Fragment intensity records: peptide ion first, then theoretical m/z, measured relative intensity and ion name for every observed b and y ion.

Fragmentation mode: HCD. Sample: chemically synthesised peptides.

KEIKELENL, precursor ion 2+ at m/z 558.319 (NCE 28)
987.536, 40 <y(8)>
984.536, 15 <b(8)>
870.493, 55 <b(7)>
858.493, 49 <y(7)>
745.409, 25 <y(6)>
741.451, 20 <b(6)>
628.366, 24 <b(5)>
499.324, 8 <b(4)>
494.271, 9 <y(8)++>
492.772, 100 <b(8)++>
435.750, 9 <b(7)++>
375.187, 8 <y(3)>
371.229, 29 <b(3)>
258.145, 11 <b(2)>
246.145, 48 <y(2)>
132.102, 47 <y(1)>

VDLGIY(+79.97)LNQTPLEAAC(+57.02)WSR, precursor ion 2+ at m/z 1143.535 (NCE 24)
1788.777, 10 <y(14)>
1545.748, 11 <y(13)>
1432.664, 20 <y(12)>
1318.621, 13 <y(11)>
1197.555, 24 <b(10)>
1190.562, 34 <y(10)>
1096.507, 18 <b(9)>
1089.515, 100 <y(9)>
1036.487, 18 <y(17)++>
979.945, 16 <y(16)++>
968.449, 4 <b(8)>
951.434, 4 <y(15)++>
879.378, 11 <y(7)>
854.406, 17 <b(7)>
750.335, 22 <y(6)>
741.322, 17 <b(6)>
679.298, 15 <y(5)>
608.261, 15 <y(4)>
498.292, 12 <b(5)>
448.230, 5 <y(3)>
385.208, 4 <b(4)>
262.151, 9 <y(2)>
175.119, 5 <y(1)>

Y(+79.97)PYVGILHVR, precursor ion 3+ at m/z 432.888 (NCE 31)
793.504, 41 <y(7)>
773.327, 11 <b(6)>
694.436, 56 <y(6)>
660.243, 16 <b(5)>
524.330, 86 <y(4)>
411.246, 100 <y(3)>
341.090, 58 <b(2)>
274.187, 47 <y(2)>
262.669, 11 <y(4)++>
206.127, 21 <y(3)++>
175.119, 62 <y(1)>

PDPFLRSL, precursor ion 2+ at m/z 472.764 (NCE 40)
847.467, 6 <y(7)>
732.440, 100 <y(6)>
635.388, 50 <y(5)>
488.319, 28 <y(4)>
375.235, 10 <y(3)>
366.724, 9 <y(6)++>
219.134, 2 <y(2)>
213.087, 22 <b(2)>
132.102, 1 <y(1)>

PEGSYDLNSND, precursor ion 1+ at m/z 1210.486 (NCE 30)
1077.448, 6 <b(10)>
963.405, 5 <b(9)>
876.373, 20 <b(8)>
840.337, 4 <y(7)>
762.330, 25 <b(7)>
649.246, 100 <b(6)>
562.247, 4 <y(5)>
534.219, 15 <b(5)>
449.163, 8 <y(4)>
371.156, 22 <b(4)>
335.120, 3 <y(3)>
284.124, 33 <b(3)>
248.088, 3 <y(2)>
227.103, 28 <b(2)>

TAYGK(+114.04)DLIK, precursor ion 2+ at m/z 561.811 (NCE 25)
1021.568, 2 <y(8)>
976.510, 11 <b(8)>
950.531, 100 <y(7)>
863.426, 5 <b(7)>
787.467, 59 <y(6)>
750.342, 2 <b(6)>
730.446, 9 <y(5)>
635.315, 3 <b(5)>
511.287, 17 <y(8)++>
488.308, 5 <y(4)>
475.769, 97 <y(7)++>
393.177, 2 <b(4)>
373.281, 4 <y(3)>
336.155, 9 <b(3)>
260.197, 4 <y(2)>
173.092, 40 <b(2)>
147.113, 16 <y(1)>

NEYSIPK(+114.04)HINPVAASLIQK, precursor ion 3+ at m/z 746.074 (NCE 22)
1310.649, 2 <b(10)>
1290.753, 1 <y(12)>
1196.606, 1 <b(9)>
1045.555, 1 <b(18)++>
1040.610, 5 <y(10)>
997.065, 38 <y(17)++>
926.567, 13 <y(9)>
915.533, 33 <y(16)++>
872.017, 16 <y(15)++>
829.514, 2 <y(8)>
815.475, 100 <y(14)++>
766.949, 3 <y(13)++>
753.889, 2 <b(12)++>
730.446, 10 <y(7)>
659.409, 4 <y(6)>
655.828, 7 <b(10)++>
645.880, 3 <y(12)++>
607.272, 3 <b(5)>
598.807, 3 <b(9)++>
588.372, 2 <y(5)>
542.265, 1 <b(8)++>
520.809, 2 <y(10)++>
494.188, 10 <b(4)>
463.787, 7 <y(9)++>
407.156, 18 <b(3)>
275.171, 3 <y(2)>
244.093, 28 <b(2)>
147.113, 2 <y(1)>

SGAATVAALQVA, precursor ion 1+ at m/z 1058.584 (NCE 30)
969.536, 12 <b(11)>
870.468, 19 <b(10)>
742.409, 47 <b(9)>
629.325, 100 <b(8)>
558.288, 63 <b(7)>
487.251, 46 <b(6)>
388.183, 31 <b(5)>
317.182, 7 <y(3)>
287.135, 36 <b(4)>
216.098, 19 <b(3)>

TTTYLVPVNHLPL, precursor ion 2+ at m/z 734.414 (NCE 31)
1265.725, 7 <y(11)>
1239.673, 9 <b(11)>
1164.678, 11 <y(10)>
1126.589, 5 <b(10)>
1001.614, 14 <y(9)>
888.530, 36 <y(8)>
789.462, 100 <y(7)>
679.366, 8 <b(6)>
668.867, 3 <b(12)++>
593.341, 7 <y(5)>
580.298, 21 <b(5)>
479.298, 4 <y(4)>
467.214, 18 <b(4)>
395.235, 6 <y(7)++>
342.239, 4 <y(3)>
304.150, 9 <b(3)>
229.155, 65 <y(2)>
203.103, 20 <b(2)>
132.102, 3 <y(1)>

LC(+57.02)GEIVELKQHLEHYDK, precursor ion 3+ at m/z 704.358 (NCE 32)
1538.796, 3 <y(12)>
1439.728, 6 <y(11)>
1310.685, 8 <y(10)>
1197.601, 11 <y(9)>
1069.506, 12 <y(8)>
999.491, 43 <y(16)++>
982.980, 2 <b(16)++>
941.448, 18 <y(7)>
919.476, 100 <y(15)++>
890.965, 8 <y(14)++>
826.444, 26 <y(13)++>
804.389, 11 <y(6)>
801.381, 3 <b(7)>
775.406, 3 <b(13)++>
769.902, 33 <y(12)++>
720.367, 13 <y(11)++>
691.305, 12 <y(5)>
655.846, 13 <y(10)++>
599.304, 6 <y(9)++>
573.270, 1 <b(5)>
562.262, 22 <y(4)>
471.227, 3 <y(7)++>
460.186, 16 <b(4)>
425.203, 19 <y(3)>
331.143, 8 <b(3)>
274.122, 42 <b(2)>
262.140, 11 <y(2)>
147.113, 8 <y(1)>

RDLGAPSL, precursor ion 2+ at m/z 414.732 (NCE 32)
697.363, 14 <b(7)>
513.278, 100 <b(5)>
442.241, 19 <b(4)>
385.219, 2 <b(3)>
316.187, 15 <y(3)>
272.135, 4 <b(2)>
219.134, 6 <y(2)>
132.102, 14 <y(1)>

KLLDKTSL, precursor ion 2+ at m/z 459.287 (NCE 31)
789.472, 52 <y(7)>
699.440, 7 <b(6)>
676.388, 100 <y(6)>
598.392, 65 <b(5)>
563.304, 55 <y(5)>
470.297, 59 <b(4)>
448.277, 31 <y(4)>
393.740, 10 <b(7)++>
355.270, 17 <b(3)>
320.182, 7 <y(3)>
299.700, 7 <b(5)++>
242.186, 17 <b(2)>
219.134, 48 <y(2)>
132.102, 21 <y(1)>